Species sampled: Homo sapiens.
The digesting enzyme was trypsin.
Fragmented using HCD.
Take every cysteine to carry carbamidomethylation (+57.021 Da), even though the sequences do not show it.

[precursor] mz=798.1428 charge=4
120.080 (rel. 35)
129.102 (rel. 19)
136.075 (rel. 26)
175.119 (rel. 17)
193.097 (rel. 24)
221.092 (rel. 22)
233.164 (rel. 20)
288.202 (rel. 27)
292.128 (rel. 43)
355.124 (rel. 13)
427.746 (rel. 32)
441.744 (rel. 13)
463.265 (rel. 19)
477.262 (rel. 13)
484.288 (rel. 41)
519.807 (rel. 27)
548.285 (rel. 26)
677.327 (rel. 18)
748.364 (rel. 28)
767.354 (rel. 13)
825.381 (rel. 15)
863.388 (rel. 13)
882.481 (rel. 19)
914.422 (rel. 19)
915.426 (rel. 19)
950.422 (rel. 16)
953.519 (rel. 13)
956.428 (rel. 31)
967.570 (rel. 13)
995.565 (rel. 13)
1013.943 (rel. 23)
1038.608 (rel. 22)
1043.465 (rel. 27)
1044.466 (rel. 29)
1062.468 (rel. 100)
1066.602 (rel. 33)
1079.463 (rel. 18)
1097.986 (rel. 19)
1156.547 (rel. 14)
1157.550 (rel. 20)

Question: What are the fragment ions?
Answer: 175.119 [y1 +R], 288.202 [y2 +L], 548.285 [y4 +ME], 677.327 [y5 +E], 748.364 [y6 +A], 863.388 [y7 +D], 950.422 [y8 +S], 1079.463 [y9 +E], 825.381 [y13²⁺], 956.428 [y15²⁺ +FD], 1013.943 [y16²⁺ +D], 1062.468 [y17²⁺ +P], 1097.986 [y18²⁺ +A], 882.481 [b7], 441.744 [b7²⁺], 995.565 [b8 +L], 1066.602 [b9 +A], 967.570 [a8], 1038.608 [a9], 120.080 [Imm-F]

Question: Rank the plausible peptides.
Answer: [Gln->pyro-Glu]-QEKRPLFLAPDFDRWLDESDAEMELR
Confidence in the match: 99%

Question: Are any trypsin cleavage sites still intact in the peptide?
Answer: Yes: after K3 and R14 (2 in all).